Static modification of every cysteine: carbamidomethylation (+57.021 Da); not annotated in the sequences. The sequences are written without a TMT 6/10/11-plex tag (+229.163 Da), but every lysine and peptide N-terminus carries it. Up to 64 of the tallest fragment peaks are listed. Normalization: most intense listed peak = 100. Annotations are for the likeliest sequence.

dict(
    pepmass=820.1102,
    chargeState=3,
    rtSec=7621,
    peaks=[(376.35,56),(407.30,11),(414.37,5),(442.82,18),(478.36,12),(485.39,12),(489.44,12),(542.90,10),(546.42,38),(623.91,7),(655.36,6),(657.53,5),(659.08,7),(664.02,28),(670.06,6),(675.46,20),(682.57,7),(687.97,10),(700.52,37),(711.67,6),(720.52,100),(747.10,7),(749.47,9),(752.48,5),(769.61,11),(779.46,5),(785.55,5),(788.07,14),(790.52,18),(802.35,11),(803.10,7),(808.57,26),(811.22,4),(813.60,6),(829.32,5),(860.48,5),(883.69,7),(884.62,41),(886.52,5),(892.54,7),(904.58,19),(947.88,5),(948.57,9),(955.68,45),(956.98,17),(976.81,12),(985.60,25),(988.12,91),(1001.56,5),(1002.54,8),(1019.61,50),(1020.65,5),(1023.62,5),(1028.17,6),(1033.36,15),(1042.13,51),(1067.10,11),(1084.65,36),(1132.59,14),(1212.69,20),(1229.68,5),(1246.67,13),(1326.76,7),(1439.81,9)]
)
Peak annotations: y1 +K (376.35), y2 +L (489.44), y3 +G (546.42), y4 +E (675.46), y5 +D (790.52), y6 +N (904.58), y7 +D (1019.61), y8 +L (1132.59), y9 +N (1246.67), y9++ (623.91), y10++ +Q (687.97), y11++ +E (752.48), y12++ +A (788.07), b2 +AL (414.37), b3 +A (485.39), b5 +SQ (700.52), b6 +I (813.60), b6++ (407.30), b7 +A (884.62), b7++ (442.82), b8 +A (955.68), b8++ (478.36), b9 +E (1084.65), b9++ (542.90), b10 +Q (1212.69), b11 +N (1326.76), b11++ (664.02), b12 +L (1439.81), b12++ (720.52), b15++ +DND (892.54), b16++ +E (956.98), b17++ +G (985.60), b18++ +L (1042.13), y4-H2O (657.53), y6-H2O (886.52), y7-H2O (1001.56), y7-NH3 (1002.54), y9-NH3 (1229.68), b5-H2O (682.57), b12-H2O++ (711.67), b15-H2O++ (883.69), b17-H2O++ (976.81), b18-H2O++ (1033.36), a6 (785.55), y7 isotope (1020.65)
Call: ALASQIAAEQNLDNDEGLK
Match confidence: confident
Next best: none close
PTMs: only the fixed ones | Molecular formula: C99[13C]8H178N26[15N]2O37 | Monoisotopic mass: 2457.3117 Da | Explained intensity: 78% | Bond coverage: 16 of 18 | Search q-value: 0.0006 | Neutral mass: 2457.309 Da | Peptide ends: one end was not made by the enzyme | Residues whose order the peaks leave open: A1-L2, S4-Q5

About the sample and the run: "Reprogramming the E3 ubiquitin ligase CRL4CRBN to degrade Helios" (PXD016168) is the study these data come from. Biological source: Homo sapiens. Sample details: run type: fraction series; strain: Jurkat; material: cells; health: T-cell acute lymphoblastic leukemia cell line; time: 4 hours; tmt channels: vehicle (DMSO) x3, ALV1 1 µM, ALV2 1 µM; fraction: 7. Digest: trypsin. Precursors were fragmented using CID; instrument: Orbitrap Fusion Lumos. The fragment scans are low resolution (about ±0.5 m/z).